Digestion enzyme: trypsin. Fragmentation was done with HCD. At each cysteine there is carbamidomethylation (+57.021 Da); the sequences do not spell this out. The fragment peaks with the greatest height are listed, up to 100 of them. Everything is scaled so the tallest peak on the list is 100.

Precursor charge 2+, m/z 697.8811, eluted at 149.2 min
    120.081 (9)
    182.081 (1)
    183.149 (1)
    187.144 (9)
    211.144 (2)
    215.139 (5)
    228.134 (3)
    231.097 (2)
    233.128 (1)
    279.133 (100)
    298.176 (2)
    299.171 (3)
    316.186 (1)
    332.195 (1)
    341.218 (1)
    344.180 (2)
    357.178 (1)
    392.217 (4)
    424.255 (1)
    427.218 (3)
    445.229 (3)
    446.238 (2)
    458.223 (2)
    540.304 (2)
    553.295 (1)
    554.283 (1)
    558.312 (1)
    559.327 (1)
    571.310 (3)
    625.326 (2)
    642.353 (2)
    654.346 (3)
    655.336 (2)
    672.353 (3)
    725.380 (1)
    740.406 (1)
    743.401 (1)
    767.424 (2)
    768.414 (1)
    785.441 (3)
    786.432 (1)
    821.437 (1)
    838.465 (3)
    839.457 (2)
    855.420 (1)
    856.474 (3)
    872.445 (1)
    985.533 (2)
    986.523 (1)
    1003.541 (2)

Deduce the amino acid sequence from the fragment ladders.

The precursor m/z of 697.8811 at charge 2+ translates to a neutral mass of 1393.748 Da.

y ions read from the C-terminal end; the starting point is water plus a proton (19.018):
y1 182.081: +163.063 = Y
y2 279.133: +97.052 = P
y3 392.217: +113.084 = L/I
Going from the last y ion to the whole peptide (MH+): 1002.54 = an unread stretch

b series from the N-terminal end, starting value H+ (1.007):
b2 215.139: +214.132 = a gap consistent with L/I + T
b3 316.186: +101.047 = T
b4 445.229: +129.043 = E
b5 558.312: +113.083 = L/I
b6 672.353: +114.041 = N
b7 785.441: +113.088 = L/I
b8 856.474: +71.033 = A
b9 1003.541: +147.067 = F
Last b -> MH+ - H2O (whole peptide): 373.20 = an unread stretch

Sequence with mass gaps: <gap 214.132>TELNLAFLPY. Leu and Ile weigh the same, so both are written L.

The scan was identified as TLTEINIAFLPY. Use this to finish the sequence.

TL accounts for the 214.132 gap (calc. 214.132).
Peptide mass: 1393.749 Da (calculated).

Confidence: high
Fragment ions:
* 120.081 = immonium F
* 182.081 = y1
* 183.149 = int LP-CO
* 187.144 = a2
* 211.144 = int LP
* 215.139 = b2
* 228.134 = int IN
* 231.097 = int TE
* 279.133 = y2
* 298.176 = b3-H2O
* 299.171 = int NIA
* 316.186 = b3
* 332.195 = int IAF
* 341.218 = int INI
* 344.180 = int LTE
* 357.178 = int EIN
* 392.217 = y3
* 427.218 = b4-H2O
* 445.229 = b4
* 446.238 = int NIAF
* 458.223 = int TEIN
* 540.304 = b5-H2O
* 558.312 = b5
* 654.346 = b6-H2O
* 672.353 = b6
* 767.424 = b7-H2O
* 768.414 = b7-NH3
* 785.441 = b7
* 838.465 = b8-H2O
* 839.457 = b8-NH3
* 856.474 = b8
* 985.533 = b9-H2O
* 986.523 = b9-NH3
* 1003.541 = b9